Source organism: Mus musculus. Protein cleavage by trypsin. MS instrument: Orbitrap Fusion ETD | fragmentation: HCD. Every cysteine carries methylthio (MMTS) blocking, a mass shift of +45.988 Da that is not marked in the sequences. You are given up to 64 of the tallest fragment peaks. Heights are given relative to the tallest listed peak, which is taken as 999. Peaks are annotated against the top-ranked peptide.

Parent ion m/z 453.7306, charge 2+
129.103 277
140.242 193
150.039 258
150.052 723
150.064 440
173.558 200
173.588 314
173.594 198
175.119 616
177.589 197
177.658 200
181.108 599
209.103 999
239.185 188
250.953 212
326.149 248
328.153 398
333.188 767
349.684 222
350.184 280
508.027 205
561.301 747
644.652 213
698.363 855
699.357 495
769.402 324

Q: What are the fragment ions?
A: b2 at 209.103, y6 at 698.363, y3 at 333.188, y5 at 561.301, y1 at 175.119, a2 at 181.108, b3-H2O at 328.153, y7 at 769.402, y6^2 at 349.684

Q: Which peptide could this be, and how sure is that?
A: HAHLDTGR, probability 99%

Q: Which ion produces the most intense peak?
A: m/z 209.103 = b2; the first 2 residues (HA), charge 1+.

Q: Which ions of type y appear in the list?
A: y1, y3, y5, y6 and y7.

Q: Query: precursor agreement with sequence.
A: By calculation the m/z is 453.7307, which means an error of -0.1 ppm.

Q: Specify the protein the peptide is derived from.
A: Neutral alpha-glucosidase AB (Ganab, Q8BHN3), residues 676 to 683.